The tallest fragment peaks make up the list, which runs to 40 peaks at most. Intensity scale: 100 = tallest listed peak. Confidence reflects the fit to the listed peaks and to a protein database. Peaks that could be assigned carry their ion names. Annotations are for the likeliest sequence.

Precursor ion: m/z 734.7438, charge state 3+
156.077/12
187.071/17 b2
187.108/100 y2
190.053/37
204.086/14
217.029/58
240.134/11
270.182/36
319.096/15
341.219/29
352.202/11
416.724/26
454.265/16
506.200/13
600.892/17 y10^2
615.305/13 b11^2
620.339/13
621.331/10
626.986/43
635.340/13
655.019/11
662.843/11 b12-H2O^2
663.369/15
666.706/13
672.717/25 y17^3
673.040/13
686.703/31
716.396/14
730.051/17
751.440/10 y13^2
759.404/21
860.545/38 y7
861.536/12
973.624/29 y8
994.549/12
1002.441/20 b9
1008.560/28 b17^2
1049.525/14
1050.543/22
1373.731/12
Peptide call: ADEEKKEGDVKIYKRLIPA, highly likely
Modified residues: none
Molecular formula: C98H164N26O31
Mass error: +1.8 ppm
Share of listed intensity explained: 35%
Backbone bonds with an ion: 6 of 18
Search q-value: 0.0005
From protein: Single domain-containing protein (HERILL_LOCUS16277, A0A7R8Z1W2)
Residues: 20-38
Stretches of unproven order: A1-D2, E3-K6, E7-D9, V10-K11, Y13-I17, P18-A19

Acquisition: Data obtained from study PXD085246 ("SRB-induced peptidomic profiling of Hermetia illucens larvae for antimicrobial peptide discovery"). Derived from Hermetia illucens. The sample: material: whole larvae; time: fifth-instar larvae, 24 h after challenge; treatment: untreated control; extract: 8 M urea lysate, ultrafiltration filtrate (peptides). The peptides were measured without protease digestion. These are HCD spectra acquired on Q Exactive HF-X.